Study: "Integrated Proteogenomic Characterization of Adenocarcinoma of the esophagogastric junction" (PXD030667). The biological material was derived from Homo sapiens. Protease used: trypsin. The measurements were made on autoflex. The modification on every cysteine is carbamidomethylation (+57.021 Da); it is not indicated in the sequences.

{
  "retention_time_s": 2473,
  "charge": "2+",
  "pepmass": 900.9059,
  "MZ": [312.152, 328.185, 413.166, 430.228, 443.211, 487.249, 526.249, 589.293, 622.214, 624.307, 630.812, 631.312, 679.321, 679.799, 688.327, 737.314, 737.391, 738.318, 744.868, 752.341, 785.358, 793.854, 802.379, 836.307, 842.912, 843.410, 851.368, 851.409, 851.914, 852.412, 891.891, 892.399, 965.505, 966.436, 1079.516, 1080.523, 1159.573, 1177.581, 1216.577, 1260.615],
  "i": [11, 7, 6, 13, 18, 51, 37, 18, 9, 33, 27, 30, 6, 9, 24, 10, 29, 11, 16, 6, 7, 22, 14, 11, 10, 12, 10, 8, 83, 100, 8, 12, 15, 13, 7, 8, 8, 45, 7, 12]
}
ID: VDIDT(ph)PDIDIHGPEGK (confident, 99%)
Chemical formula: C74H118N19O31P | Theoretical neutral mass: 1799.7979 Da | Cleavages seen: 12 of 15 | Species: Homo sapiens | Neutral mass: 1799.797 Da
Annotated peaks:
  328.185 b3
  430.228 y4
  443.211 b4
  487.249 y5
  526.249 b5-H3PO4
  589.293 y11++
  624.307 y6
  630.812 y12-H3PO4++
  631.312 y12-H3PO4++ 13C
  679.799 y12++
  688.327 y13-H3PO4++
  737.314 y13++
  737.391 y7
  744.868 y14-H3PO4++
  793.854 y14++
  802.379 y15-H3PO4++
  836.307 b7
  851.368 y15++
  851.409 b8-H3PO4
  851.914 parent-H3PO4++
  852.412 y8
  891.891 parent-H2O++
  892.399 parent-H2O++ 13C
  965.505 y9
  966.436 b9-H3PO4
  1079.516 b10-H3PO4
  1080.523 y10
  1159.573 y11-H2O
  1177.581 y11
  1216.577 b11-H3PO4
  1260.615 y12-H3PO4